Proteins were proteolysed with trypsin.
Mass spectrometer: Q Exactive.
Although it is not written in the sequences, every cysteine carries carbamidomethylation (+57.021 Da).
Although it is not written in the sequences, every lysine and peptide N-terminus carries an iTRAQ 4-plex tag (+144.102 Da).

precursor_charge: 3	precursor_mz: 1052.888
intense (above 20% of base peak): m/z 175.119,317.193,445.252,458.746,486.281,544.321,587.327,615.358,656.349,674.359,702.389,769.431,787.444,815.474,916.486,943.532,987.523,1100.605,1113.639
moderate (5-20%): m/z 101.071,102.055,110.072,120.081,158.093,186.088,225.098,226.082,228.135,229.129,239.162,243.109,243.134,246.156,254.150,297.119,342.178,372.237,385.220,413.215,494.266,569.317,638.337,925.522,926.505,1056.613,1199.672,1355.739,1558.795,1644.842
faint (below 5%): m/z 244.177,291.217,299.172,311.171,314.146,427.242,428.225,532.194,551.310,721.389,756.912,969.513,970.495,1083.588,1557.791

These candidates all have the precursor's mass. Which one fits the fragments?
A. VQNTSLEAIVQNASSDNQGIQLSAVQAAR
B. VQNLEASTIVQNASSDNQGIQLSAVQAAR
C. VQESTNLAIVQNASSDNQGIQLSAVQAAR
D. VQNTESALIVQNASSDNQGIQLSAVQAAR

Option A. Match counts for b and y ions: 24 for A, 20 for B, 20 for C and 21 for D.

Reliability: very high
Peak identities:
mz,ion
175.119,y1
246.156,y2
317.193,y3
445.252,y4
544.321,y5
615.358,y6
702.389,y7
815.474,y8
943.532,y9
1056.613,y10
1113.639,y11
1355.739,y13
1557.791,y15
1644.842,y16
244.177,b1
372.237,b2
486.281,b3
587.327,b4
674.359,b5
787.444,b6
916.486,b7
987.523,b8
1100.605,b9
1199.672,b10
158.093,y1-17
229.129,y2-17
427.242,y4-18
428.225,y4-17
925.522,y9-18
926.505,y9-17
569.317,b4-18
656.349,b5-18
769.431,b6-18
969.513,b8-18
970.495,b8-17
1083.588,b9-17
186.088,internal NA
228.135,internal VQ
243.109,internal QN
243.134,internal LE
299.172,internal QGI
314.146,internal QNA
342.178,internal VQN
413.215,internal VQNA
101.071,imm(Q)
102.055,imm(E)
1558.795,y15+i